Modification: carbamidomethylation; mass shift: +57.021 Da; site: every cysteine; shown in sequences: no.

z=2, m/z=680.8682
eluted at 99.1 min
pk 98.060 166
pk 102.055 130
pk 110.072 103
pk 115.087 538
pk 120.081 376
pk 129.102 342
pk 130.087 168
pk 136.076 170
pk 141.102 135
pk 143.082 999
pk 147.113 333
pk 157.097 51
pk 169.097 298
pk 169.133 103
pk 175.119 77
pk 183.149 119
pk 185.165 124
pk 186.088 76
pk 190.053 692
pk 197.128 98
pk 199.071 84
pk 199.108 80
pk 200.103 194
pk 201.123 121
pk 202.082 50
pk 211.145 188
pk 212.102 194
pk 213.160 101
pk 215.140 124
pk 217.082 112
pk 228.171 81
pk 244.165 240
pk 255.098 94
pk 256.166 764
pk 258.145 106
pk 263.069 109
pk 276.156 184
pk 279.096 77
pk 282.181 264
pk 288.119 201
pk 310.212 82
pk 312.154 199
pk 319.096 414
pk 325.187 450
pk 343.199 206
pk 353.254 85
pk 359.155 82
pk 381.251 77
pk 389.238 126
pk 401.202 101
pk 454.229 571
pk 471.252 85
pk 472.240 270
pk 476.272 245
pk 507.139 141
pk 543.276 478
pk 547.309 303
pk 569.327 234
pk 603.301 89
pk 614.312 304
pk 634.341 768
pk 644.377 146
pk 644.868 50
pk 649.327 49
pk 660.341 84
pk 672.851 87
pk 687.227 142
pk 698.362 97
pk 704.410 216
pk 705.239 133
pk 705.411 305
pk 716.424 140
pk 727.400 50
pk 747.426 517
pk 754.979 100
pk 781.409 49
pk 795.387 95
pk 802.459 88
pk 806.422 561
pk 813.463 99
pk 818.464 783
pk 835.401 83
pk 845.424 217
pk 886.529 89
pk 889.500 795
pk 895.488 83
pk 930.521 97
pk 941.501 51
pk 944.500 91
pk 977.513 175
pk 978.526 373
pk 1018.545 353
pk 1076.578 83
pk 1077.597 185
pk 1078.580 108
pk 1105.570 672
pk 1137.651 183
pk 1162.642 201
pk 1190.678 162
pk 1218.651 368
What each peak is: 147.113 (y1) | 276.156 (y2) | 389.238 (y3) | 476.272 (y4) | 547.309 (y5) | 634.341 (y6) | 747.426 (y7) | 818.464 (y8) | 889.500 (y9) | 1018.545 (y10) | 1105.570 (y11) | 1218.651 (y12) | 143.082 (b1) | 256.166 (b2) | 343.199 (b3) | 472.240 (b4) | 543.276 (b5) | 614.312 (b6) | 727.400 (b7) | 129.102 (y1-H2O) | 130.087 (y1-NH3) | 258.145 (y2-H2O) | 325.187 (b3-H2O) | 454.229 (b4-H2O) | 115.087 (a1) | 228.171 (a2) | 199.071 (internal SE-H2O) | 201.123 (internal LS) | 217.082 (internal SE) | 288.119 (internal SEA) | 359.155 (internal SEAA) | 401.202 (internal LSEA) | 102.055 (imm(E))
Ranking:
1. [+43.0058]-VLSEAAISASLEK (prob. 99%)
Cleavages seen: 12 of 12
Species: Homo sapiens
Residues whose order the peaks leave open: none

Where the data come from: Taxonomy: Homo sapiens. The sample: strain: U2OS; treatment: untreated; time: 0 h; extract: His10-SUMO-2 conjugate purification (denaturing). Digestion protease: trypsin. Tandem mass spectra were obtained by HCD.